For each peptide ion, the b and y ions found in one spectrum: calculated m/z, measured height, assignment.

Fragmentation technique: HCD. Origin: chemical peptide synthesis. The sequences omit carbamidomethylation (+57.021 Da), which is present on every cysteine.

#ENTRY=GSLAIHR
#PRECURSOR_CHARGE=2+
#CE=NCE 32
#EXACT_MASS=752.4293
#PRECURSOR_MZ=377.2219
#M/Z|rel_int|label
145.061|60|b2+
175.119|370|y1+
248.653|70|y4++
258.145|100|b3+
305.195|60|y5++
312.178|280|y2+
329.182|40|b4+
425.262|460|y3+
496.299|999|y4+
609.383|210|y5+

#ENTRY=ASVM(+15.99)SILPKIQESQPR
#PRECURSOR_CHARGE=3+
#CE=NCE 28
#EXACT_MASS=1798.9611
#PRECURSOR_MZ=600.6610
#M/Z|rel_int|label
159.076|70|b2+
175.119|40|y1+
258.145|80|b3+
272.172|70|y2+
400.230|20|y3+
405.180|120|b4+
429.227|30|y7++
487.262|80|y4+
492.212|30|b5+
493.275|80|y8++
541.801|919|y9++
598.343|729|y10++
605.296|30|b6+
616.305|110|y5+
654.885|260|y11++
698.401|999|y12++
744.363|130|y6+
771.919|689|y13++
821.453|110|y14++
857.448|90|y7+
864.969|30|y15++
985.543|20|y8+
1082.595|160|y9+
1195.679|20|y10+

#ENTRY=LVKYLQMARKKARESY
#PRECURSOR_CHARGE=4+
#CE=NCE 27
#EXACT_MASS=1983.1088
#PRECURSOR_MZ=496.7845
#M/Z|rel_int|label
182.081|130|y1+
213.160|90|b2+
373.234|20|b6++
453.948|20|b11+++
494.273|30|y12+++
504.318|20|b4+
548.628|120|y13+++
554.815|80|y9++
591.326|999|y14+++
601.686|20|b15+++
620.335|210|y10++
624.349|450|y15+++
684.364|90|y11++
740.906|60|y12++
822.438|150|y13++

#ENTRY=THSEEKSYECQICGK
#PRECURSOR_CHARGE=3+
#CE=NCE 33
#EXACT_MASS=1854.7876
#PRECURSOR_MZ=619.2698
#M/Z|rel_int|label
147.113|100|y1+
204.134|310|y2+
239.114|999|b2+
326.146|90|b3+
364.165|579|y3+
383.173|40|y6++
400.183|30|b7++
455.188|60|b4+
477.249|240|y4+
481.714|40|b8++
529.226|30|y8++
546.236|30|b9++
584.231|150|b5+
605.308|110|y5+
626.251|60|b10++
636.789|150|y10++
690.280|80|b11++
701.310|150|y11++
712.326|70|b6+
746.822|20|b12++
765.338|400|y6+
765.832|80|y12++
799.358|30|b7+
809.348|789|y13++
877.877|20|y14++
894.381|280|y7+
962.421|10|b8+
1057.444|200|y8+
1091.464|30|b9+
1144.476|300|y9+
1251.495|10|b10+
1272.571|40|y10+
1401.614|10|y11+

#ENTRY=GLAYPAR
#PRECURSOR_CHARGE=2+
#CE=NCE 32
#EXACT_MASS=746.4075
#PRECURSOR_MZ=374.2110
#M/Z|rel_int|label
171.113|460|b2+
175.119|360|y1+
242.150|130|b3+
246.156|40|y2+
253.640|10|y4++
289.158|10|y5++
343.209|679|y3+
506.272|390|y4+
577.309|999|y5+

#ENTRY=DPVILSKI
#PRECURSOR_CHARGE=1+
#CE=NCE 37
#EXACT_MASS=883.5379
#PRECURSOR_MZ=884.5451
#M/Z|rel_int|label
213.087|230|b2+
260.197|100|y2+
312.155|999|b3+
347.229|90|y3+
425.239|260|b4+
460.313|60|y4+
538.324|60|b5+
573.397|30|y5+
769.518|20|y7+

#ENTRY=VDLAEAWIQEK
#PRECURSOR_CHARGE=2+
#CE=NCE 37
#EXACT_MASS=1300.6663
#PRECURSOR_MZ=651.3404
#M/Z|rel_int|label
147.113|180|y1+
215.103|999|b2+
276.155|260|y2+
328.187|500|b3+
399.224|50|b4+
404.214|659|y3+
517.298|769|y4+
528.266|30|b5+
544.293|30|y9++
599.304|30|b6+
703.377|490|y5+
774.414|500|y6+
785.383|10|b7+
903.457|410|y7+
974.494|450|y8+
1087.578|100|y9+
1202.605|80|y10+

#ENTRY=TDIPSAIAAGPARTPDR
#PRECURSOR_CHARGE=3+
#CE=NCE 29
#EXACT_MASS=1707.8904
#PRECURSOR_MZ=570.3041
#M/Z|rel_int|label
175.119|30|y1+
217.082|100|b2+
330.166|30|b3+
470.752|20|y9++
506.270|50|y10++
562.812|40|y11++
598.331|60|y12++
641.847|140|y13++
690.373|999|y14++
746.915|50|y15++
804.429|10|y16++

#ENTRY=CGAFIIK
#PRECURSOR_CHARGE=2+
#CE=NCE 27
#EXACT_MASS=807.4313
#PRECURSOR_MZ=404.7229
#M/Z|rel_int|label
147.113|999|y1+
218.059|200|b2+
260.197|559|y2+
260.678|30|y4++
289.096|380|b3+
296.197|30|y5++
373.281|210|y3+
436.165|370|b4+
520.349|320|y4+
549.249|160|b5+
591.386|340|y5+
648.408|709|y6+
662.333|20|b6+

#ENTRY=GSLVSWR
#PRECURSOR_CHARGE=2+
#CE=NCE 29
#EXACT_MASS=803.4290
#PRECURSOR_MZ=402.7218
#M/Z|rel_int|label
145.061|80|b2+
175.119|170|y1+
258.145|80|b3+
361.198|80|y2+
448.230|999|y3+
547.299|959|y4+
660.383|250|y5+

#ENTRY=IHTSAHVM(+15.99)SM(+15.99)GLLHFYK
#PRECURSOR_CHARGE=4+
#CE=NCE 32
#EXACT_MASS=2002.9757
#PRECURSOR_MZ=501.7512
#M/Z|rel_int|label
147.113|320|y1+
251.150|999|b2+
297.655|380|y4++
310.176|380|y2+
324.167|220|b6++
352.198|40|b3+
354.197|140|y5++
447.219|50|b8++
453.226|340|y11+++
457.245|519|y3+
490.735|110|b9++
510.267|110|b5+
516.587|120|b14+++
551.602|100|y14+++
556.284|140|y9++
585.285|310|y15+++
592.763|549|b11++
594.303|789|y4+
629.802|120|y10++
647.326|220|b6+
649.305|230|b12++
679.336|50|y11++
705.847|50|b13++
707.388|559|y5+
747.865|60|y12++
820.472|60|y6+
826.900|40|y14++
877.493|250|y7+
893.430|40|b8+
1111.560|50|y9+
1297.603|40|b12+

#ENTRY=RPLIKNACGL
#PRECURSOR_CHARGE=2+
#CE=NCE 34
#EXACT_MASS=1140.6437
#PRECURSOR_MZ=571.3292
#M/Z|rel_int|label
132.102|100|y1+
189.123|150|y2+
254.161|100|b2+
304.716|10|b5++
349.154|559|y3+
361.737|100|b6++
367.245|280|b3+
397.256|290|b7++
420.191|60|y4+
477.271|380|b8++
480.329|999|b4+
493.279|30|y9++
505.782|170|b9++
534.234|30|y5+
608.424|519|b5+
662.329|220|y6+
722.467|420|b6+
775.413|30|y7+
793.504|569|b7+
888.497|30|y8+
953.535|90|b8+
985.550|130|y9+
1010.556|50|b9+

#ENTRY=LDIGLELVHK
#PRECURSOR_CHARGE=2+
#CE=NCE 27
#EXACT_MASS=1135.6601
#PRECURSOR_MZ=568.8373
#M/Z|rel_int|label
147.113|90|y1+
229.118|380|b2+
284.172|200|y2+
342.202|80|b3+
369.729|30|y6++
383.240|80|y3+
398.240|70|y7++
399.224|130|b4+
454.782|949|y8++
496.324|110|y4+
512.308|280|b5+
625.367|300|y5+
641.350|50|b6+
738.451|190|y6+
754.435|30|b7+
795.472|999|y7+
853.503|30|b8+
908.556|360|y8+
990.562|60|b9+
1023.583|170|y9+

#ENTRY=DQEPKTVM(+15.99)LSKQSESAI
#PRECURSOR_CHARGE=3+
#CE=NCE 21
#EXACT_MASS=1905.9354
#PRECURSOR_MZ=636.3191
#M/Z|rel_int|label
132.102|535|y1+
203.139|202|y2+
244.093|274|b2+
290.171|71|y3+
373.135|190|b3+
473.221|107|b8++
481.761|12|y9++
529.763|48|b9++
555.279|36|y10++
573.279|36|b10++
637.326|24|b11++
699.331|12|b6+
701.356|24|b12++
744.872|36|b13++
762.399|36|y7+
767.911|333|y14++
798.399|59|b7+
809.393|178|b14++
832.432|297|y15++
849.431|59|y8+
852.909|416|b15++
888.428|999|b16++
945.435|36|b8+
962.515|36|y9+
1058.519|36|b9+
1145.551|36|b10+